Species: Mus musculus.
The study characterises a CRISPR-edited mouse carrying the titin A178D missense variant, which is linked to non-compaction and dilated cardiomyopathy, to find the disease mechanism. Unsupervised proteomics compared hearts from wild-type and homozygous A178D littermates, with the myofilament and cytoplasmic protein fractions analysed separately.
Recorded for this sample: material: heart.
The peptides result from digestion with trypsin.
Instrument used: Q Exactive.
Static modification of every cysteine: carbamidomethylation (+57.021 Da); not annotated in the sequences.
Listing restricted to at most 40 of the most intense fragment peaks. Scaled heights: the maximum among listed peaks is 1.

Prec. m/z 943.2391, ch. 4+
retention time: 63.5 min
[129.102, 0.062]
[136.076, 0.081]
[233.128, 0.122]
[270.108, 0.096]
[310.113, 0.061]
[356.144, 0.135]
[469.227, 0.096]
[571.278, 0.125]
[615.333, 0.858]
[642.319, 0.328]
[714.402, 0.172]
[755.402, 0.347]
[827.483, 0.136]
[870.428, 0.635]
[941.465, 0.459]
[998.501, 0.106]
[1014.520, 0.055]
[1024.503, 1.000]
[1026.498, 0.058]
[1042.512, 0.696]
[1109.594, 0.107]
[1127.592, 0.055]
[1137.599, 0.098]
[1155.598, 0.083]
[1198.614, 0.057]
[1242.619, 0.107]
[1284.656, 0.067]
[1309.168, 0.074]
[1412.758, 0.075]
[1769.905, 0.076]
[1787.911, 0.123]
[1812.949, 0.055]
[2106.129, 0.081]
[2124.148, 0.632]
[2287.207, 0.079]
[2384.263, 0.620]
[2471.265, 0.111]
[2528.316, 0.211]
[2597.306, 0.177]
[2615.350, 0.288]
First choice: RGDEIALDATISGSPYPTITWIKDENVIVPEEIK (fairly confident)
Chemical formula: C169H269N41O56
Monoisotopic mass: 3768.9462 Da
Error: -5.0 ppm
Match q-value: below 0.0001
Species: Mus musculus
Order not shown by the fragments: R1-I5, G13-S14, P17-I19, T20-I22, D24-V27, P30-K34
Fragment matches:
ion	m/z
y5+	615.333
y6+	714.402
y7+	827.483
y11+	1284.656
y12+	1412.758
y15+	1812.949
y18+	2124.148
y19+	2287.207
y20+	2384.263
y22+	2528.316
y23+	2615.350
b5+	571.278
b6+	642.319
b7+	755.402
b8+	870.428
b9+	941.465
b10+	1042.512
b11+	1155.598
b12+	1242.619
y1-H2O+	129.102
y18-H2O+	2106.129
y32-H2O++	1769.905
b10-H2O+	1024.503
a10+	1014.520
internal PEE	356.144
internal PEEI	469.227
immonium Y	136.076